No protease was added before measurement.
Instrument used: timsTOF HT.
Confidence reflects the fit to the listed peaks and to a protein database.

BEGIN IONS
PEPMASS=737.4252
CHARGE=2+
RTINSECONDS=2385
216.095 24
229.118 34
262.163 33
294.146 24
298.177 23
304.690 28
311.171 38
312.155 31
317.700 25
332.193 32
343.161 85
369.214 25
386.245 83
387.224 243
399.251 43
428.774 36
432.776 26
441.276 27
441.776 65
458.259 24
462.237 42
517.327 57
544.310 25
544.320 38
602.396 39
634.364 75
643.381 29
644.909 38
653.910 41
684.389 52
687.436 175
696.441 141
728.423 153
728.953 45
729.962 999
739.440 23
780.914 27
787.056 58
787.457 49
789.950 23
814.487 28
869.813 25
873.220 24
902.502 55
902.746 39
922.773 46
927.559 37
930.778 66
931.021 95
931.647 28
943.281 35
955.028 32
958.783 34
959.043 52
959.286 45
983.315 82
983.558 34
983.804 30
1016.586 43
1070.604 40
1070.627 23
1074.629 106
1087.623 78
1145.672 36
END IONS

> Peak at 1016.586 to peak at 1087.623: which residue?
The distance between the peaks is 71.037, which fits the residue mass of alanine (A), 71.037.

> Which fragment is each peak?
216.095 b2 | 298.177 PTV internal | 311.171 b3-H2O | 312.155 b3-NH3 | 369.214 y4-H2O | 387.224 y4 | 458.259 y5 | 544.320 b10^2+ | 634.364 b12-H2O^2+ | 684.389 b13-NH3^2+ | 728.423 p-H2O^2+ | 927.559 y9 | 1016.586 b9 | 1070.604 b10-NH3 | 1074.629 y10 | 1087.623 b10 | 1145.672 y11

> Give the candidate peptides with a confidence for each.
- QSIAFISRLAPTVA - 99%

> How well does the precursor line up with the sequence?
Calculation gives m/z 737.4248, hence an error of +0.5 ppm.

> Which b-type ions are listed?
b2, b9 and b10.

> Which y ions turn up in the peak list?
y4, y5, y9, y10 and y11.